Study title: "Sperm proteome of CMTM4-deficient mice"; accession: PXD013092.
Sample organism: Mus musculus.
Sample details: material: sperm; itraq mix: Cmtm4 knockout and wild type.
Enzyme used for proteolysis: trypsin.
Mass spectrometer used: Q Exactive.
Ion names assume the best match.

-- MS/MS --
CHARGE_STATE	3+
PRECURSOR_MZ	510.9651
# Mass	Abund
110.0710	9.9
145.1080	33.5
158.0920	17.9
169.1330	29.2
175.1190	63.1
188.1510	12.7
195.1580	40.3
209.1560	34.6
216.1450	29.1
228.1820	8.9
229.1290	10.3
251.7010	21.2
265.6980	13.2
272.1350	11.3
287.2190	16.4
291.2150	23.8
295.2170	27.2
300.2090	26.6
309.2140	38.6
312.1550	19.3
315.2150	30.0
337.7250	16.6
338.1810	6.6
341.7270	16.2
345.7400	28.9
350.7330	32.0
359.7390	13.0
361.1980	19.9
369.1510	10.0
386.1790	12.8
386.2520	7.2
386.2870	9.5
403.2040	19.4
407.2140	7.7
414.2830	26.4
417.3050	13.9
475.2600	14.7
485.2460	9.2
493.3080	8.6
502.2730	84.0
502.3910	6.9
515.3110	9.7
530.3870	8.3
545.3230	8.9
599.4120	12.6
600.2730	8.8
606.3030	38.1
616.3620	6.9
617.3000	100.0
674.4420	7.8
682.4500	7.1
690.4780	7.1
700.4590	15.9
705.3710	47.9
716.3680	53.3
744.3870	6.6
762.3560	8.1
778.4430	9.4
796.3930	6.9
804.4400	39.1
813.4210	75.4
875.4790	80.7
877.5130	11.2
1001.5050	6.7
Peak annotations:
y5 617.30
y4 502.27
y7 813.42
y1 175.12
y6 716.37
b3++ 309.21
b1++ 209.16
tag ion 145.11
b4-H2O++ 350.73
b3-H2O++ 300.21
y3 403.20
internal-PVD 312.16
y1-NH3 158.09
b4-H2O 700.46
b1 417.31
b2++ 265.70
b4++ 359.74
y3-NH3 386.18
b3-H2O 599.41
y2-NH3 272.14
b7++ 515.31
y4-NH3 485.25
y5-NH3 600.27
b2 530.39
y7++ 407.21
y7-NH3 796.39
a2 502.39
y9 1001.51
Suggested sequence: [iTRAQ4plex]-K[iTRAQ4plex]ISTPVDVNNR
Probability: 0.99
Molecular formula: C60[13C]6H115N19[15N]2O20
Precursor error: -2.3 ppm
Intensity explained: 52%
Backbone bonds with an ion: 9 of 10
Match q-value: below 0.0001
Protein match: T-complex protein 1 subunit gamma (Cct3, P80318)
Residues the ladder does not order: none